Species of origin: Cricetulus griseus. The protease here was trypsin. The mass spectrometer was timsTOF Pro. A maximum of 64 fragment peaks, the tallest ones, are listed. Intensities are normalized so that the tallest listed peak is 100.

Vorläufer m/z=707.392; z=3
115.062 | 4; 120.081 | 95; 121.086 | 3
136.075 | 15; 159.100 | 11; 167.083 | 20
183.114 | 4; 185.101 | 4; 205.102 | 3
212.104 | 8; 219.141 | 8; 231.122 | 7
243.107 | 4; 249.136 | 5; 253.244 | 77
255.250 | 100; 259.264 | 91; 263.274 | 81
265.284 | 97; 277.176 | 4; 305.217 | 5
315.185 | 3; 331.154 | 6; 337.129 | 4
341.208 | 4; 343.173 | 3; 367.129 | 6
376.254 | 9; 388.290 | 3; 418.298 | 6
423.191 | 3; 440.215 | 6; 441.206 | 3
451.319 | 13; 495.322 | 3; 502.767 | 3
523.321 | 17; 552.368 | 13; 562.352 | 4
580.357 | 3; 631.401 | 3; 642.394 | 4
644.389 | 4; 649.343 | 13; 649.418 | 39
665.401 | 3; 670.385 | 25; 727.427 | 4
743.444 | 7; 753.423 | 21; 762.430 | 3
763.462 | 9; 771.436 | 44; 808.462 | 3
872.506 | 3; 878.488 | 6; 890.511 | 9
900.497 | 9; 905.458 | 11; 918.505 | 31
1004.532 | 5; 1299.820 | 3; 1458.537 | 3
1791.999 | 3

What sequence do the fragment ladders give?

Precursor (3+) at m/z 707.392: neutral mass 2119.154 Da.

y series, read from the C-terminus, starting from water plus a proton (19.018):
y1 451.319: +432.301 = K(+304.21)
y2 552.368: +101.049 = T
y3 649.418: +97.050 = P
y4 763.462: +114.044 = N
y5 878.488: +115.026 = D
End of the y ladder to MH+: 1241.67 = a gap that this step does not resolve

b ladder as read from the N-terminus, with a proton (1.007) as the base:
b1 376.254: +375.247 = A with the terminal +304.21
b2 523.321: +147.067 = F
b3 670.385: +147.064 = F
b4 771.436: +101.051 = T
b5 918.505: +147.069 = F

Joining the ladders at b 918.505 and y 878.488: 324.18 = a gap that this step does not resolve

Partial sequence: (tmtpro)-AFFTF<gap 324.18>DNPTK(tmtpro).

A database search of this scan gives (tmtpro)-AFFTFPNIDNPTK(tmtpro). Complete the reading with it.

324.18: PNI, 324.180 by calculation
Total: 2119.160 Da calculated, 2119.154 Da from the precursor.

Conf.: very high, 99%
What each peak is: immonium F = 120.081, immonium F iso1 = 121.086, b1 = 376.254, internal PNID = 440.215, y1 = 451.319, a2 = 495.322, b2 = 523.321, y2 = 552.368, a3 = 642.394, y3 = 649.418, b3 = 670.385, a4 = 743.444, b4-H2O = 753.423, y4 = 763.462, b4 = 771.436, y5 = 878.488, a5 = 890.511, b5-H2O = 900.497, b5 = 918.505